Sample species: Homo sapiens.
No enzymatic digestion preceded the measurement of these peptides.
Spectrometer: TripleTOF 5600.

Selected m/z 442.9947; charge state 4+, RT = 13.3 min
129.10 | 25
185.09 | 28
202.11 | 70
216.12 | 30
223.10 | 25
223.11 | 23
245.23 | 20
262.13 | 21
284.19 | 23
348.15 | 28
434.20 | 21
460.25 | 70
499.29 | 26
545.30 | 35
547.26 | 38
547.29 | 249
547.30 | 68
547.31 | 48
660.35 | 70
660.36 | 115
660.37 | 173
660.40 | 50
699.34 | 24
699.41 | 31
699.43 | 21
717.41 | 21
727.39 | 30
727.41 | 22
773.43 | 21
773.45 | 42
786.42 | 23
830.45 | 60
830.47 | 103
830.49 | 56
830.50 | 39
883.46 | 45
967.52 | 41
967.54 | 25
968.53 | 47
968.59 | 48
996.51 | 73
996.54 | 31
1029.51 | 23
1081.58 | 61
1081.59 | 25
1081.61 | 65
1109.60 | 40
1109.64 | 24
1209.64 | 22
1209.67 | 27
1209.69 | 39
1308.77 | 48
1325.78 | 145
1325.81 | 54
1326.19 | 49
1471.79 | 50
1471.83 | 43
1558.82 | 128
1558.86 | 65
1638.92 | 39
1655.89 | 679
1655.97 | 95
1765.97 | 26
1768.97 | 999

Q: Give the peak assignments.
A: y4+ 460.25 | y5+ 547.29 | y6+ 660.37 | y7+ 773.45 | y8+ 830.47 | y9+ 967.54 | y10+ 1081.58 | y11+ 1209.67 | y13+ 1471.79 | y14+ 1558.82 | y15+ 1655.89 | b9+ 996.54 | b10+ 1109.60 | y13-H2O++ 727.39 | a9+ 968.53 | p+ 1768.97 | internal PSY 348.15

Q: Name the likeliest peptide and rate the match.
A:
- IPSYVKNHGILSGRDL (99%)

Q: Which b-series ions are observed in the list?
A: b9 and b10.

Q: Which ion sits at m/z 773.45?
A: m/z 773.45 is assigned as y7+, that is, the last 7 residues (ILSGRDL), charge 1+.